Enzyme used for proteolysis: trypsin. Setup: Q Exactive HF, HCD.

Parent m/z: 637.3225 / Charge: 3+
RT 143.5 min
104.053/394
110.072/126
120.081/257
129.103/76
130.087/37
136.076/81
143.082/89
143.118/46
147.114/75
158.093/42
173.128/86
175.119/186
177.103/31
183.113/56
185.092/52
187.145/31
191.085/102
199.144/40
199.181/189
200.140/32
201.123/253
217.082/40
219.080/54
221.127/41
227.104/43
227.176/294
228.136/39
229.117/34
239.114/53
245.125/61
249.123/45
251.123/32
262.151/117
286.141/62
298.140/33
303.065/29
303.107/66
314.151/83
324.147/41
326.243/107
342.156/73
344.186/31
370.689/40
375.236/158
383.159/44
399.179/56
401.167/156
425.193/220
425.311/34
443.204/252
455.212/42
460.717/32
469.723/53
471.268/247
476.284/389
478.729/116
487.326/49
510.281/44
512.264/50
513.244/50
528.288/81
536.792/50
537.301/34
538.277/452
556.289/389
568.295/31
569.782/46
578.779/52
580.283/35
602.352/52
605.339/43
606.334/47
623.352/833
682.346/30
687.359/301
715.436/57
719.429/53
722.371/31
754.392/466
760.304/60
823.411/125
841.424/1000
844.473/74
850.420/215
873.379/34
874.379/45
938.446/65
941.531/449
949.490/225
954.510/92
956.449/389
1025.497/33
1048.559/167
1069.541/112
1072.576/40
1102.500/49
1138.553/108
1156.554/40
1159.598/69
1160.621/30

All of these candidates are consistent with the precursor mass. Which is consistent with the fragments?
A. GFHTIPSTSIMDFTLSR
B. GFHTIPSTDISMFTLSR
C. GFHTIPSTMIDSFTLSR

GFHTIPSTDISMFTLSR, candidate B. Matching b and y ions: 11 for A, 15 for B and 11 for C.

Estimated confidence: 0.99
Peak annotations: 175.119 is y(1); 262.151 is y(2); 375.236 is y(3); 476.284 is y(4); 623.352 is y(5); 754.392 is y(6); 954.510 is y(8); 342.156 is b(3); 443.204 is b(4); 556.289 is b(5); 370.689 is b(7)²⁺; 841.424 is b(8); 956.449 is b(9); 478.729 is b(9)²⁺; 1069.541 is b(10); 158.093 is y(1)-NH3; 245.125 is y(2)-NH3; 605.339 is y(5)-H2O; 324.147 is b(3)-H2O; 425.193 is b(4)-H2O; 538.277 is b(5)-H2O; 823.411 is b(8)-H2O; 938.446 is b(9)-H2O; 469.723 is b(9)-H2O²⁺; 1138.553 is b(11)-H2O; 569.782 is b(11)-H2O²⁺; 177.103 is a(2); 185.092 is internal PS; 191.085 is internal SM-CO; 217.082 is internal TD; 219.080 is internal SM; 221.127 is internal FT-CO; 229.117 is internal DI; 239.114 is internal HT; 249.123 is internal FT; 286.141 is internal PST; 401.167 is internal PSTD; 104.053 is imm. M; 110.072 is imm. H; 120.081 is imm. F
Another precursor seems to contribute: ISMPEIDLNLK, 2+, precursor 636.85. Ions: 147.114 is y(1); 201.123 is b(2); 487.326 is y(4); 602.352 is y(5); 715.436 is y(6); 844.473 is y(7); 941.531 is y(8); 1072.576 is y(9); 1159.598 is y(10)